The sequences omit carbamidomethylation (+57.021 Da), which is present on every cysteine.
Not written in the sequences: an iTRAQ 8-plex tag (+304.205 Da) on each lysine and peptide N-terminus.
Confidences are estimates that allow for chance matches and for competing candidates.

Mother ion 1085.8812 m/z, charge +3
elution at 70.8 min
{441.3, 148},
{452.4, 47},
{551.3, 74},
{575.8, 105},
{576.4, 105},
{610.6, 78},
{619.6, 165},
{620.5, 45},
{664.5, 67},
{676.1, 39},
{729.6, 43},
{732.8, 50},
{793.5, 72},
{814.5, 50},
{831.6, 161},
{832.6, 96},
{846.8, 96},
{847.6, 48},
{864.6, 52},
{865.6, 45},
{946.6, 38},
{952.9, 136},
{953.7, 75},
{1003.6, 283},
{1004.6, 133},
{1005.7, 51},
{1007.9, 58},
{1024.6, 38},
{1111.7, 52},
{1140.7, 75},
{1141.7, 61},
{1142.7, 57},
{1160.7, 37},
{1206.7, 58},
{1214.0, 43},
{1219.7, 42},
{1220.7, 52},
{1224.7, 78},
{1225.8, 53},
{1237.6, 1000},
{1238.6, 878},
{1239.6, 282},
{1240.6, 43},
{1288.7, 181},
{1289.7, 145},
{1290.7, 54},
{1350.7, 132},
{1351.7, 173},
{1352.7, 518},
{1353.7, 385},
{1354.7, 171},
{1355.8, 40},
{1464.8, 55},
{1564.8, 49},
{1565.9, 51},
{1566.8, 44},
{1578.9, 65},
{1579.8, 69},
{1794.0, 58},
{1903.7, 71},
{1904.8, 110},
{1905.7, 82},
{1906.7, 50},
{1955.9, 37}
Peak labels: 831.6 = y7, 946.6 = y8 +D, 1003.6 = y9 +G, 1140.7 = y10 +H, 1237.6 = y11 +P, 619.6 = y11++, 1350.7 = y12 +L, 1578.9 = y14 +DI, 846.8 = y15++ +I, 952.9 = y17++ +PD, 452.4 = b1 +M[+15.9949], 551.3 = b2 +V, 664.5 = b3 +I, 793.5 = b4 +E, 864.6 = b5 +A, 1024.6 = b6 +C, 1111.7 = b7 +S, 1224.7 = b8 +L, 1352.7 = b9 +Q, 1564.8 = b11 +PD, 1206.7 = b8-H2O, 832.6 = y7 isotope, 1004.6 = y9 isotope, 1141.7 = y10 isotope, 1225.8 = b8 isotope, 1238.6 = y11 isotope, 1353.7 = b9 isotope, 1565.9 = b11 isotope, 1579.8 = y14 isotope
Assignment: M[+15.9949]VIEACSLQPDIDILPHGDQTQIGER
Estimated confidence: high
Chemical formula: C131[13C]7H227N38[15N]O47S2
Calculated mass: 3254.6218 Da
Intensity explained: 64%
Bonds covered: 17 of 25
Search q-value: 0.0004
Protein: ATP-binding cassette sub-family C member 8 (Abcc8, Q09429)
Precursor neutral mass: 3254.622 Da

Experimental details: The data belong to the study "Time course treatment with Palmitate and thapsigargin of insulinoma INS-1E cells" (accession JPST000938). Organism: Rattus rattus. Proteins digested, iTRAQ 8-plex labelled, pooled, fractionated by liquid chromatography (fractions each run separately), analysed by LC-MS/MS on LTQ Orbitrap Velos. Experimental condition: material: INS-1E insulinoma cells; strain: INS-1E. Digestion: trypsin. The instrument was LTQ Orbitrap Velos, and the fragmentation method was CID. Expect fragment mass errors of up to 0.5 m/z.